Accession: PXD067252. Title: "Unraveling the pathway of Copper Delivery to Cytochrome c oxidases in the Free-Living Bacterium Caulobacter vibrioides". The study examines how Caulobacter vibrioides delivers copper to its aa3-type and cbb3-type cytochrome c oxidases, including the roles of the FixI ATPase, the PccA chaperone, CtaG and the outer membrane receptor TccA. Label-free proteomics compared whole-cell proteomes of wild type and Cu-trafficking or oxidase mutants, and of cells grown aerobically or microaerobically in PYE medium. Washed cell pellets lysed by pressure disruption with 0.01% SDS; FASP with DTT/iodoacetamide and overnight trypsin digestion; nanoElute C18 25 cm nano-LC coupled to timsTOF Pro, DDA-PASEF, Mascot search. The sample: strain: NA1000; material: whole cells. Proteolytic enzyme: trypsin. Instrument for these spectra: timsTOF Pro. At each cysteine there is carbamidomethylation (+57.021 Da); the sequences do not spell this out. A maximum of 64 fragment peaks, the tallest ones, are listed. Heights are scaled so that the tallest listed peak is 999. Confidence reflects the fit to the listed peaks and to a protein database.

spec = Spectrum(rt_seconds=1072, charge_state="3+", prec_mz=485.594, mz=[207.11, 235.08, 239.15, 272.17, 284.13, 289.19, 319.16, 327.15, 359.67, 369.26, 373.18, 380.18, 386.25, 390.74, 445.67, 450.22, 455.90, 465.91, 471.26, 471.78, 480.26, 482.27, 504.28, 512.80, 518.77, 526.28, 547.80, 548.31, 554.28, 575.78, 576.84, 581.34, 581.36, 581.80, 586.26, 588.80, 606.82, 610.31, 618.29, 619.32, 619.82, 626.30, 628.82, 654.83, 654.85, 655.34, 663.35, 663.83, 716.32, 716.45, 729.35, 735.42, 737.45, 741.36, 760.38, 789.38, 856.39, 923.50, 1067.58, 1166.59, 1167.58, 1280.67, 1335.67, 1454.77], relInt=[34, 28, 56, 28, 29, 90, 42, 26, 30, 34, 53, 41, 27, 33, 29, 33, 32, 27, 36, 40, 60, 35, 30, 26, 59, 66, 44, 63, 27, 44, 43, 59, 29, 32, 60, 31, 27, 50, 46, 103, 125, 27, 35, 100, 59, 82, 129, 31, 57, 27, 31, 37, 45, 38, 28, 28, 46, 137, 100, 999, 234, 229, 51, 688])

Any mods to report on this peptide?
None to report.

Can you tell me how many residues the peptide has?
The peptide is 13 residues long.

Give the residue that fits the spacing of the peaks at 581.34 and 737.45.
The spacing comes out at 156.11. That corresponds to arginine (R), residue mass 156.10.

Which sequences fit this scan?
1. VRLPDRADQDAAK | very strong, 99%

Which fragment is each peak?
mz,ion
239.15,b2-NH3
289.19,y3
359.67,y7²⁺
369.26,b3
482.27,int RLPD
526.28,b9²⁺
581.34,b5
610.31,b11-H2O²⁺
619.32,b11²⁺
619.82,b11²⁺ M+1
654.85,b12²⁺
737.45,b6
923.50,b8
1166.59,b10
1454.77,p